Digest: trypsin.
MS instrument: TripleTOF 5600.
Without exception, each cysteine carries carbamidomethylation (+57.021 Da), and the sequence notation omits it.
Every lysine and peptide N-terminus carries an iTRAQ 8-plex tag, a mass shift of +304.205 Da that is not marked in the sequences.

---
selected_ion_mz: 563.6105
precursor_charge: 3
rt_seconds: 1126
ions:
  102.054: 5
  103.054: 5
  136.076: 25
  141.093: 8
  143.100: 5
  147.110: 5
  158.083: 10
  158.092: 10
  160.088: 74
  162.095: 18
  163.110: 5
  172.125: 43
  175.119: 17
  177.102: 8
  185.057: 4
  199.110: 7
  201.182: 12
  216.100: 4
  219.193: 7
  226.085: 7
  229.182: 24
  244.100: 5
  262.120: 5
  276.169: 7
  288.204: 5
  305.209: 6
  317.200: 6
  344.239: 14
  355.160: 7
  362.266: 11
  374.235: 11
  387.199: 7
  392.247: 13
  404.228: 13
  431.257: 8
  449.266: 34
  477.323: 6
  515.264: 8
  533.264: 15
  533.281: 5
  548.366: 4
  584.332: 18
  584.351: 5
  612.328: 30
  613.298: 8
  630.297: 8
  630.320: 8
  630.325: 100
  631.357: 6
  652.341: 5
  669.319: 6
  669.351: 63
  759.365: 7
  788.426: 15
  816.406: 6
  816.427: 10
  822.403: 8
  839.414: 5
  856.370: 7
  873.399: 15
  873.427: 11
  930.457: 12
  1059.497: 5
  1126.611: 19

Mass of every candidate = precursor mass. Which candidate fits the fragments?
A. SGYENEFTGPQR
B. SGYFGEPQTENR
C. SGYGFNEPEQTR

Candidate C: SGYGFNEPEQTR. A count of matched b and y ions gives 4 for A, 6 for B and 14 for C.

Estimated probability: 0.99
Peak labels: [(102.054, "E immonium"), (136.076, "Y immonium"), (158.092, "y1-NH3"), (175.119, "y1"), (276.169, "y2"), (355.160, "PEQ internal"), (387.199, "y3-NH3"), (392.247, "b1"), (404.228, "y3"), (431.257, "b2-H2O"), (449.266, "b2"), (515.264, "y4-H2O"), (533.264, "y4"), (584.332, "a3"), (612.328, "b3"), (613.298, "y5-NH3"), (630.320, "y5"), (669.351, "b4"), (759.365, "y6"), (788.426, "a5"), (816.427, "b5"), (856.370, "y7-NH3"), (873.399, "y7"), (930.457, "b6"), (1059.497, "b7")]